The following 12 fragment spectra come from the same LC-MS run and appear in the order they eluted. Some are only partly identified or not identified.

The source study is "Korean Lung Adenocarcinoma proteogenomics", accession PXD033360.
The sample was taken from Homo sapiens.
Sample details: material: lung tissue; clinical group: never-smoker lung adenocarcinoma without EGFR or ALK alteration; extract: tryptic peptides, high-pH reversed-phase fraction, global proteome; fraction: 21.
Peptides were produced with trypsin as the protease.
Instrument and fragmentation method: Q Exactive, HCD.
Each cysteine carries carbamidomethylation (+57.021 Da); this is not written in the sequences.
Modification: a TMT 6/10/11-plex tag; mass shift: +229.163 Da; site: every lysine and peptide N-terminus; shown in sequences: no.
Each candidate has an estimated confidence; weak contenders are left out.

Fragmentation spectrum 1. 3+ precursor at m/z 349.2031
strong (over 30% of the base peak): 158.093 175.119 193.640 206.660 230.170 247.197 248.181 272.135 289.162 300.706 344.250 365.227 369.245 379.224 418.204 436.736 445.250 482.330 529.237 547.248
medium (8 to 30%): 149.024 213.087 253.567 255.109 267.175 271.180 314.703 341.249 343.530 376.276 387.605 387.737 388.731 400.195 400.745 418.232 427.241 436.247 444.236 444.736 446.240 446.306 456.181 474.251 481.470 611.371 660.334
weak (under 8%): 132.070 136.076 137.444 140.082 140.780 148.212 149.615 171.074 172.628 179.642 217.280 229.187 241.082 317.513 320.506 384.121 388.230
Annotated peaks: 175.119 y1 | 289.162 y3 | 418.204 y4 | 547.248 y5 | 660.334 y6 | 193.640 b1++ | 314.703 b3++ | 379.224 b4++ | 436.247 b6++ | 158.093 y1-NH3 | 272.135 y3-NH3 | 400.195 y4-H2O | 529.237 y5-H2O | 482.330 b2-NH3 | 611.371 b3-NH3 | 427.241 b6-H2O++ | 343.530 prec-NH3+++ | 230.170 tag ion
Best hit: RLEEGGR
P(correct): 60%
Competing matches: RLEGEGR (prob. 15%)
The order of two neighbouring residues is in doubt.
Measured neutral mass: 1044.587 Da

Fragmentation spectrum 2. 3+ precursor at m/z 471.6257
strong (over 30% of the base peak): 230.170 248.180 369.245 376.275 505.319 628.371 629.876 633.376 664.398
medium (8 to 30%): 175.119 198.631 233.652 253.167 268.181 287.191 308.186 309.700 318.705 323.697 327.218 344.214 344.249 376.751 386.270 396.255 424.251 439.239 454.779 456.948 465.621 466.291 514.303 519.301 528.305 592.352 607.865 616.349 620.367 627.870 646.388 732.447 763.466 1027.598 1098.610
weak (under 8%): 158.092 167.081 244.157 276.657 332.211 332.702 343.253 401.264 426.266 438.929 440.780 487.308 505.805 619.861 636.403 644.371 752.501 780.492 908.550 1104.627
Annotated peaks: 376.275 y1 | 505.319 y2 | 633.376 y3 | 732.447 y4 | 1027.598 y7 | 514.303 y7++ | 386.270 b1 | 780.492 b5 | 908.550 b6 | 454.779 b6++ | 519.301 b7++ | 487.308 y2-H2O | 244.157 y2-H2O++ | 616.349 y3-NH3 | 308.186 y3-H2O++ | 233.652 b2-NH3++ | 664.398 b4-NH3 | 332.211 b4-H2O++ | 332.702 b4-NH3++ | 763.466 b5-NH3 | 752.501 a5 | 465.621 prec-H2O+++ | 230.170 tag ion
Best hit: RPPTVQEK
P(correct): 99%
Competing matches: -
Chemical formula: C57[13C]8H111N15[15N]2O17 | Calculated monoisotopic mass: 1411.8553 Da | Precursor mass error: -0.0 ppm | Intensity explained: 40% | Taxon: Homo sapiens | Measured neutral mass: 1411.855 Da

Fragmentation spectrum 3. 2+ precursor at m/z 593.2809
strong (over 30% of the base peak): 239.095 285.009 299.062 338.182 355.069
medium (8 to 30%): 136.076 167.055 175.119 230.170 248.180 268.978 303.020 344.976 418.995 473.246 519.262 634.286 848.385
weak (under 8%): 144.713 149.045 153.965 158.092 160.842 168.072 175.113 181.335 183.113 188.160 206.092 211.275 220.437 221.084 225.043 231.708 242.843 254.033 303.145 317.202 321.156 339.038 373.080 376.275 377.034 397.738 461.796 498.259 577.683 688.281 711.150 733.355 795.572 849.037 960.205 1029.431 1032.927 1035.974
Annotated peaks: 175.119 y1 | 338.182 y2 | 317.202 b1 | 519.262 b3 | 634.286 b4 | 733.355 b5 | 848.385 b6 | 158.092 y1-NH3 | 321.156 y2-NH3 | 136.076 imm. Y | 230.170 tag ion
Best hit: SSDDVDYR
P(correct): 99%
Competing matches: -
Chemical formula: C46[13C]4H77N12[15N]O20 | Calculated monoisotopic mass: 1184.5512 Da | Precursor mass error: -3.4 ppm | Intensity explained: 28% | Taxon: Homo sapiens | Measured neutral mass: 1184.547 Da

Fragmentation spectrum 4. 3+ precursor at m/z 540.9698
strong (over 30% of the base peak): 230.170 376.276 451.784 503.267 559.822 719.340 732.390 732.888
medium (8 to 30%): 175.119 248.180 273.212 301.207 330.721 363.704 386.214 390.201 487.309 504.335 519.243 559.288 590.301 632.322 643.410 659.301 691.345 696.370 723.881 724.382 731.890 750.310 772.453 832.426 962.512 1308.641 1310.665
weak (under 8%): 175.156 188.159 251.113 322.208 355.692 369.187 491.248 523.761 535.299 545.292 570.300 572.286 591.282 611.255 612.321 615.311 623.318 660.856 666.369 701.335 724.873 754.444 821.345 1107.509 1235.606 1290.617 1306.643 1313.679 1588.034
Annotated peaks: 376.276 y1 | 504.335 y2 | 330.721 y3++ | 451.784 y5++ | 559.822 y7++ | 660.856 y9++ | 301.207 b1 | 503.267 b3 | 590.301 b4 | 719.340 b5 | 832.426 b6 | 559.288 b8++ | 623.318 b9++ | 487.309 y2-NH3 | 643.410 y3-NH3 | 322.208 y3-NH3++ | 772.453 y4-NH3 | 572.286 b4-H2O | 701.335 b5-H2O | 273.212 a1 | 691.345 a5 | 535.299 prec-NH3+++ | 230.170 tag ion
Best hit: ASDSELERQK
P(correct): 99%
Competing matches: -
Chemical formula: C62[13C]8H119N17[15N]2O24 | Calculated monoisotopic mass: 1619.8884 Da | Precursor mass error: -0.5 ppm | Intensity explained: 53% | Taxon: Homo sapiens | Measured neutral mass: 1619.888 Da

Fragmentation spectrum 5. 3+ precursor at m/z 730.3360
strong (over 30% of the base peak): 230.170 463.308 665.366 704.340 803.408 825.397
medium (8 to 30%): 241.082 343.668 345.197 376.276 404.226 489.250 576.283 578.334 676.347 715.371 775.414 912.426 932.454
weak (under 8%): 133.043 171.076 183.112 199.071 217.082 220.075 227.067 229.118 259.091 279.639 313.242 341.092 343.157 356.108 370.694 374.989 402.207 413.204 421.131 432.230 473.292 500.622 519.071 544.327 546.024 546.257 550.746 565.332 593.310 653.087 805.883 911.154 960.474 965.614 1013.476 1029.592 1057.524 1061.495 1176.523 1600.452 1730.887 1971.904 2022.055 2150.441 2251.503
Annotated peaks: 376.276 y1 | 463.308 y2 | 578.334 y3 | 665.366 y4 | 825.397 y5 | 413.204 y5++ | 912.426 y6 | 1013.476 y7 | 345.197 b1 | 432.230 b2 | 489.250 b3 | 576.283 b4 | 704.340 b5 | 803.408 b6 | 932.454 b7 | 1061.495 b8 | 1176.523 b9 | 676.347 a5 | 775.414 a6 | 199.071 internal DT-H2O | 217.082 internal DT | 229.118 internal VE | 241.082 internal EE-H2O | 259.091 internal EE | 133.043 imm. C(cam) | 230.170 tag ion
Best hit: DSGSQVEEDTSCSDSK
P(correct): 99%
Competing matches: -
Chemical formula: C80[13C]8H143N21[15N]2O39S | Calculated monoisotopic mass: 2187.9843 Da | Precursor mass error: +0.8 ppm | Intensity explained: 75% | Taxon: Homo sapiens | Measured neutral mass: 2187.986 Da

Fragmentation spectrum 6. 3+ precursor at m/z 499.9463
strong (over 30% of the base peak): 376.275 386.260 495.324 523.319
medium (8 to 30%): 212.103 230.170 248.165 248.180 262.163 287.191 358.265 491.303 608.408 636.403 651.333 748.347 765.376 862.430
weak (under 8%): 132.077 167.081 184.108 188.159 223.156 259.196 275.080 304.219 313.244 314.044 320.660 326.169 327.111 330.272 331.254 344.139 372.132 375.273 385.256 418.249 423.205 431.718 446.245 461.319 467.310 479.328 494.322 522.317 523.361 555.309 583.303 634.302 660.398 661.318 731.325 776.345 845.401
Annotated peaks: 376.275 y1 | 491.303 y2 | 651.333 y3 | 326.169 y3++ | 765.376 y4 | 862.430 y5 | 431.718 y5++ | 287.191 b1 | 386.260 b2 | 523.319 b3 | 262.163 b3++ | 636.403 b4 | 634.302 y3-NH3 | 748.347 y4-NH3 | 845.401 y5-NH3 | 423.205 y5-NH3++ | 259.196 a1 | 358.265 a2 | 495.324 a3 | 608.408 a4 | 184.108 internal PN-CO | 212.103 internal PN | 275.080 internal NC | 372.132 internal PNC | 230.170 tag ion
Best hit: GVHIPNCDK
P(correct): 99%
Competing matches: -
Chemical formula: C59[13C]8H110N16[15N]2O18S | Calculated monoisotopic mass: 1496.8175 Da | Precursor mass error: -0.3 ppm | Intensity explained: 86% | Taxon: Homo sapiens | Measured neutral mass: 1496.817 Da

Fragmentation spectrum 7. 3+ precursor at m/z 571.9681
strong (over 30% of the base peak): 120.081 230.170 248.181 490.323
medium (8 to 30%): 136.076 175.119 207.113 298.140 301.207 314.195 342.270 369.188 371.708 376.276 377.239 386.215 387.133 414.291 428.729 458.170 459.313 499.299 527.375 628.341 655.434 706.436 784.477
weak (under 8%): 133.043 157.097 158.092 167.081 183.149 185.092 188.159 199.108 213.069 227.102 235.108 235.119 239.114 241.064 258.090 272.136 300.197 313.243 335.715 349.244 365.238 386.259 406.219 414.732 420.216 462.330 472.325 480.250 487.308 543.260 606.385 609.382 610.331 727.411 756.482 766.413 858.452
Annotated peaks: 175.119 y1 | 386.215 y3 | 499.299 y4 | 628.341 y5 | 727.411 y6 | 858.452 y7 | 377.239 b1 | 490.323 b2 | 314.195 b3++ | 371.708 b4++ | 428.729 b5++ | 158.092 y1-NH3 | 272.136 y2-NH3 | 369.188 y3-NH3 | 610.331 y5-H2O | 420.216 b5-NH3++ | 349.244 a1 | 462.330 a2 | 120.081 imm. F | 230.170 tag ion
Best hit: FLHDNMVEIPNR
P(correct): 99%
Competing matches: -
Chemical formula: C73[13C]4H121N20[15N]O21S | Calculated monoisotopic mass: 1712.8871 Da | Precursor mass error: -2.7 ppm | Intensity explained: 45% | Taxon: Homo sapiens | Measured neutral mass: 1712.882 Da

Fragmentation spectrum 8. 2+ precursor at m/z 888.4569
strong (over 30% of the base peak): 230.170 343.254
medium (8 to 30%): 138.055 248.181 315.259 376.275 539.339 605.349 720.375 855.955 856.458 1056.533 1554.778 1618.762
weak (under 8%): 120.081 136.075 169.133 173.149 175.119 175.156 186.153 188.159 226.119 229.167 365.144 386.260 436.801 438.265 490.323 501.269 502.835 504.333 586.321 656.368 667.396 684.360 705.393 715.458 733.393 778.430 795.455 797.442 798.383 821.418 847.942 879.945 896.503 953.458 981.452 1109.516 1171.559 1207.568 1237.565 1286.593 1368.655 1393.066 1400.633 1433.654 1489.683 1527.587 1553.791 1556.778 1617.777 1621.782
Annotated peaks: 376.275 y1 | 539.339 y2 | 667.396 y3 | 795.455 y4 | 896.503 y5 | 1056.533 y6 | 1171.559 y7 | 1286.593 y8 | 1433.654 y9 | 343.254 b1 | 490.323 b2 | 605.349 b3 | 720.375 b4 | 981.452 b6 | 1109.516 b7 | 1237.565 b8 | 1400.633 b9 | 778.430 y4-NH3 | 315.259 a1 | 953.458 a6 | 879.945 prec-NH3++ | 120.081 imm. F | 136.075 imm. Y | 230.170 tag ion
Best hit: LFDDCTQQYK
P(correct): 99%
Competing matches: -
Chemical formula: C73[13C]8H124N16[15N]2O24S | Calculated monoisotopic mass: 1774.8966 Da | Precursor mass error: +1.5 ppm | Intensity explained: 62% | Taxon: Homo sapiens | Measured neutral mass: 1774.899 Da

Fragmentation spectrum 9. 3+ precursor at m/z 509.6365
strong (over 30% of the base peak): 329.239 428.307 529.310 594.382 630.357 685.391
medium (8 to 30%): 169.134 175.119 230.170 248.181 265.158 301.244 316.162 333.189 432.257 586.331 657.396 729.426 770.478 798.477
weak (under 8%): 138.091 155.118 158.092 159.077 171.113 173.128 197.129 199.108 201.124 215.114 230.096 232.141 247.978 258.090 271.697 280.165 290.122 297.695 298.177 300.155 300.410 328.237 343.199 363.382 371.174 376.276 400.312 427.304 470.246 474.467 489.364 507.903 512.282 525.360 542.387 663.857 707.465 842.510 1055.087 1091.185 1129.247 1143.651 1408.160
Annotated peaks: 175.119 y1 | 232.141 y2 | 333.189 y3 | 432.257 y4 | 529.310 y5 | 265.158 y5++ | 630.357 y6 | 729.426 y7 | 842.510 y8 | 329.239 b1 | 428.307 b2 | 525.360 b3 | 685.391 b4 | 798.477 b5 | 158.092 y1-NH3 | 215.114 y2-NH3 | 316.162 y3-NH3 | 512.282 y5-NH3 | 301.244 a1 | 400.312 a2 | 657.396 a4 | 770.478 a5 | 159.077 internal TG | 169.134 internal VP-CO | 171.113 internal TP-CO | 173.128 internal VT-CO | 197.129 internal VP | 199.108 internal TP | 201.124 internal VT | 230.096 internal PC-CO | 258.090 internal PC | 280.165 internal VTP-H2O | 298.177 internal VTP | 371.174 internal PCL | 470.246 internal VPCL | 230.170 tag ion
Best hit: VVPCLVTPVTGR
P(correct): 99%
Competing matches: -
Chemical formula: C65[13C]4H120N17[15N]O18S | Calculated monoisotopic mass: 1525.8853 Da | Precursor mass error: +1.5 ppm | Intensity explained: 80% | Taxon: Homo sapiens | Measured neutral mass: 1525.888 Da

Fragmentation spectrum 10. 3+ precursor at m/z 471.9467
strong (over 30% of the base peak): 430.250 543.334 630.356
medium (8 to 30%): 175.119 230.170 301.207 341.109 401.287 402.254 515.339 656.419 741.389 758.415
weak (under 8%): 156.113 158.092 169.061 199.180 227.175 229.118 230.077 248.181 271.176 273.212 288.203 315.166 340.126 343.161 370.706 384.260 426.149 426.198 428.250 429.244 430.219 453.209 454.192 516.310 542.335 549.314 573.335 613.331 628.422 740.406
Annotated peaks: 175.119 y1 | 288.203 y2 | 401.287 y3 | 516.310 y4 | 573.335 y5 | 630.356 y6 | 758.415 y7 | 301.207 b1 | 430.250 b2 | 543.334 b3 | 656.419 b4 | 158.092 y1-NH3 | 271.176 y2-NH3 | 384.260 y3-NH3 | 613.331 y6-NH3 | 740.406 y7-H2O | 741.389 y7-NH3 | 370.706 y7-H2O++ | 273.212 a1 | 402.254 a2 | 515.339 a3 | 628.422 a4 | 199.180 internal LL-CO | 227.175 internal LL | 229.118 internal DL | 230.077 internal GGD | 343.161 internal GGDL | 230.170 tag ion
Best hit: AELLQGGDLLR
P(correct): 99%
Competing matches: -
Chemical formula: C59[13C]4H109N16[15N]O19 | Calculated monoisotopic mass: 1412.8190 Da | Precursor mass error: -0.5 ppm | Intensity explained: 91% | Taxon: Homo sapiens | Measured neutral mass: 1412.818 Da

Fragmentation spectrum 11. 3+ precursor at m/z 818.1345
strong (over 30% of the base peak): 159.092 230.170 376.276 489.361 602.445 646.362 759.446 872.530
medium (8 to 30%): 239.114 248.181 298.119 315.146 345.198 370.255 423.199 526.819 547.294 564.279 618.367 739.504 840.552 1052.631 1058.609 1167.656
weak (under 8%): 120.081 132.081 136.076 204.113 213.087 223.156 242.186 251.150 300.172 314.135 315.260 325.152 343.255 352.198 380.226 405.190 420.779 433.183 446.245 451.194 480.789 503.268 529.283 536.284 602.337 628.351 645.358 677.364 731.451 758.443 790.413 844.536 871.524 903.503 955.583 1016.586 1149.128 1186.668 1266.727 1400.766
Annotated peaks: 376.276 y1 | 489.361 y2 | 602.445 y3 | 739.504 y4 | 370.255 y4++ | 840.552 y5 | 420.779 y5++ | 955.583 y6 | 1052.631 y7 | 526.819 y7++ | 1167.656 y8 | 1266.727 y9 | 345.198 b1 | 446.245 b2 | 547.294 b3 | 646.362 b4 | 759.446 b5 | 872.530 b6 | 1058.609 b7 | 1186.668 b8 | 1400.766 b10 | 529.283 b3-H2O | 628.351 b4-H2O | 618.367 a4 | 731.451 a5 | 844.536 a6 | 213.087 internal DP | 223.156 internal HL-CO | 239.114 internal TH | 251.150 internal HL | 300.172 internal IW | 314.135 internal PDT | 315.146 internal WQ | 352.198 internal THL | 451.194 internal PDTH | 564.279 internal PDTHL | 677.364 internal PDTHLL | 159.092 imm. W | 230.170 tag ion
Best hit: DTTVIIWQVDPDTHLLK
P(correct): 99%
Competing matches: -
Chemical formula: C107[13C]8H184N24[15N]2O32 | Calculated monoisotopic mass: 2451.3779 Da | Precursor mass error: +1.5 ppm | Intensity explained: 86% | Taxon: Homo sapiens | Measured neutral mass: 2451.382 Da

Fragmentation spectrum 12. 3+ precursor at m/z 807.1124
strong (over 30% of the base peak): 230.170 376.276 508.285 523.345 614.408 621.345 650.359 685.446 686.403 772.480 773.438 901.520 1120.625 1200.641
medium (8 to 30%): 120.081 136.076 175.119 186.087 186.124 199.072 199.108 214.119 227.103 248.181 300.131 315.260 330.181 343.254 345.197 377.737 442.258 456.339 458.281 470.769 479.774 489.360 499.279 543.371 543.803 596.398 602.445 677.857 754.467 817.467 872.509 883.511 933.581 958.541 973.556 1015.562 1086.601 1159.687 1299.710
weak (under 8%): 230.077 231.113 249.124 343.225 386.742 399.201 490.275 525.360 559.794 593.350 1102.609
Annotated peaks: 376.276 y1 | 523.345 y2 | 686.403 y3 | 773.438 y4 | 872.509 y5 | 973.556 y6 | 1120.625 y7 | 343.254 b1 | 456.339 b2 | 543.371 b3 | 614.408 b4 | 685.446 b5 | 772.480 b6 | 901.520 b7 | 958.541 b8 | 1015.562 b9 | 1086.601 b10 | 1200.641 b11 | 1299.710 b12 | 1102.609 y7-H2O | 525.360 b3-H2O | 596.398 b4-H2O | 754.467 b6-H2O | 883.511 b7-H2O | 315.260 a1 | 186.087 internal AN | 186.124 internal NV-CO | 214.119 internal NV | 231.113 internal FT-H2O | 249.124 internal FT | 300.131 internal GGAN | 120.081 imm. F | 136.076 imm. Y | 230.170 tag ion
Best hit: IISAASEGGANVFTVSYFK
P(correct): 99%
Competing matches: -
Chemical formula: C106[13C]8H177N23[15N]2O32 | Calculated monoisotopic mass: 2418.3201 Da | Precursor mass error: -1.9 ppm | Intensity explained: 69% | Taxon: Homo sapiens | Measured neutral mass: 2418.315 Da